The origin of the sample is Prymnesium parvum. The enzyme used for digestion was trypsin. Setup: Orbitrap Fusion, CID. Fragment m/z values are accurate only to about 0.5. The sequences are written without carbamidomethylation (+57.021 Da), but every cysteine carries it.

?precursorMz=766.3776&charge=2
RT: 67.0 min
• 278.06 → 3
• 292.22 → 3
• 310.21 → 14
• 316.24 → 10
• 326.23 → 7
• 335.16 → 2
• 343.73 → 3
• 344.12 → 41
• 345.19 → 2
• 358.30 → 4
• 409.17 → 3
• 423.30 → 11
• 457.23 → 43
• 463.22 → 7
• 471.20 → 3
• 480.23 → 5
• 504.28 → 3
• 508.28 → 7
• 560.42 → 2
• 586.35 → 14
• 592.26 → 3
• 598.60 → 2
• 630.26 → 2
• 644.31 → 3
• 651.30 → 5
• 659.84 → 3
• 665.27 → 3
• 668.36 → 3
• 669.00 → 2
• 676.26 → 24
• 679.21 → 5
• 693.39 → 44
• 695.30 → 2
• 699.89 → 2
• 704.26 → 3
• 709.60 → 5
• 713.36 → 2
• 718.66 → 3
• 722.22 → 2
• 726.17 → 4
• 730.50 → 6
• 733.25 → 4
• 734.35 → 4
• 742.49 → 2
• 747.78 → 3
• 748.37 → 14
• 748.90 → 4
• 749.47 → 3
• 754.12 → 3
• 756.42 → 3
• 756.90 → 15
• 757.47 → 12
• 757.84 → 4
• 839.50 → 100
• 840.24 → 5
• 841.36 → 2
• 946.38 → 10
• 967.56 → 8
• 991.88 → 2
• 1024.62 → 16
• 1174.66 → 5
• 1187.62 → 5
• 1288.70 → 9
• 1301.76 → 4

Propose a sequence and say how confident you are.
MVNYGQPGVDLNPK (confidence 0.99)

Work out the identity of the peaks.
345.19: b3, 358.30: y3, 471.20: y4, 480.23: a4, 508.28: b4, 586.35: y5, 665.27: a6, 668.36: y6-NH3, 676.26: b6-NH3, 693.39: b6, 742.49: y7, 756.90: prec-H2O++, 839.50: y8, 946.38: b9, 967.56: y9, 1024.62: y10, 1174.66: b11, 1187.62: y11, 1288.70: b12, 1301.76: y12

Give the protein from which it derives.
dolichyl-diphosphooligosaccharide--protein glycotransferase (AB1Y20_002495, A0AB34JBU5), residues 693 to 706.

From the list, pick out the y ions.
y3, y4, y5, y7, y8, y9, y10, y11 and y12.

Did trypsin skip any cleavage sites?
No, none.